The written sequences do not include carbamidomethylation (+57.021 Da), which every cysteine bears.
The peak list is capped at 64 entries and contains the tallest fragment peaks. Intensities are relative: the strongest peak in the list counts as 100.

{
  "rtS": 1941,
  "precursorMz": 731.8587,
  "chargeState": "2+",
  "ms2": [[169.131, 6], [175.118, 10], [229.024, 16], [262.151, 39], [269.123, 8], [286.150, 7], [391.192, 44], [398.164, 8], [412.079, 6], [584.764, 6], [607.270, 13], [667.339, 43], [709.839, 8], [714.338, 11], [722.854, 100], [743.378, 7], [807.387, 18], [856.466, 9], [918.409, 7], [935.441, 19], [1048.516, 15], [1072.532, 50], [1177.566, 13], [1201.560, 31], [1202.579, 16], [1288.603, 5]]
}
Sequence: EREIQSITDESR
Probability correct: 0.99
Mods: none | Chemical formula: C58H99N19O25 | Calculated monoisotopic mass: 1461.7059 Da | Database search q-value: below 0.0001 | From protein: Solute carrier family 12 member 5 (SLC12A5, Q9H2X9) | Protein positions: 950-961 | Organism: Homo sapiens | Order taken from the database: T8-D9
Peak annotations:
mz,ion
722.854,prec-H2O++
1072.532,b9
391.192,y3
667.339,y11++
262.151,y2
1201.560,b10
935.441,y8
807.387,y7
1048.516,y9
1177.566,y10
607.270,y5
175.118,y1
856.466,b7
269.123,b2-NH3
398.164,b3-NH3
743.378,b6
918.409,y8-NH3
286.150,b2
1288.603,b11

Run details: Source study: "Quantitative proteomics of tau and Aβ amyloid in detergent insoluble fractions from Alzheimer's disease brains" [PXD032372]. Sample source (organism): Homo sapiens. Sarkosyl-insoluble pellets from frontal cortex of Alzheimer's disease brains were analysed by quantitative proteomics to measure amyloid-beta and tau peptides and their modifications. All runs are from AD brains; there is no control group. Sample details: material: frontal cortex; clinical group: Alzheimer's disease. Digested with trypsin. Spectra were acquired by HCD fragmentation; the instrument was Orbitrap Eclipse.